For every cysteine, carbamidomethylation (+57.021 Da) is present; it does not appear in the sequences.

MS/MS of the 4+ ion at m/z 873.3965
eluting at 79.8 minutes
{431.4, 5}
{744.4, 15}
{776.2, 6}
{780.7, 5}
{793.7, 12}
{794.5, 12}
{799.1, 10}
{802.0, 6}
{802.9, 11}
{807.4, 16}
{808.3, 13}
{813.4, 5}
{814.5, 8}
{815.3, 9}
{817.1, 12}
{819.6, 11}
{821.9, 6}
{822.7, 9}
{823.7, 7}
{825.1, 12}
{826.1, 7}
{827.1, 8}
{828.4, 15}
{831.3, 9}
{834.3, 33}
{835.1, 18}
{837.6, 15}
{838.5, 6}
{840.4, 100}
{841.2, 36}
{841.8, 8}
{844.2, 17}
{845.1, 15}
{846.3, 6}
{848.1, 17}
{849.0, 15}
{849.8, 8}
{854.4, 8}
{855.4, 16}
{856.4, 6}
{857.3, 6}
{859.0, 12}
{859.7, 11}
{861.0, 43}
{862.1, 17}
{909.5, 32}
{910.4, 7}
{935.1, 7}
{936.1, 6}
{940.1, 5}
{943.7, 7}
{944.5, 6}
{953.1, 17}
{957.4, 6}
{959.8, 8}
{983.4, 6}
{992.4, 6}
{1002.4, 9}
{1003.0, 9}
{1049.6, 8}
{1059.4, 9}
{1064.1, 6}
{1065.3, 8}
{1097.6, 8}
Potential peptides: {"TVTDVSTIDGNAAELVSGRPLSDTTEPS[Phospho]S[Phospho]PEGK": "weak", "TVTDVSTIDGNAAELVSGRPLS[Phospho]DTTEPSS[Phospho]PEGK": "very weak", "TVTDVSTIDGNAAELVS[Phospho]GRPLSDTTEPSS[Phospho]PEGK": "very weak", "TVTDVSTIDGNAAELVSGRPLSDTT[Phospho]EPSS[Phospho]PEGK": "very weak"}
Assignments, assuming the first: {"909.5": "y16^2", "844.2": "y7-NH3", "953.1": "y17^2", "837.6": "b17^2", "802.9": "y14^2", "1059.4": "y19^2", "1002.4": "y18^2", "431.4": "y7^2"}

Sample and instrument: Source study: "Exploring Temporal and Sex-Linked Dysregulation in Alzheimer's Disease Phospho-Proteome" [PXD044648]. Species of origin: Mus musculus. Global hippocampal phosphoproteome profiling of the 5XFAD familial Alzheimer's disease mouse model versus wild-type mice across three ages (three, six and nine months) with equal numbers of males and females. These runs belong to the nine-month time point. Proteins were cut into peptides with trypsin. Which instrument and fragmentation? LTQ Orbitrap Elite and CID. Expect fragment mass errors of up to 0.5 m/z.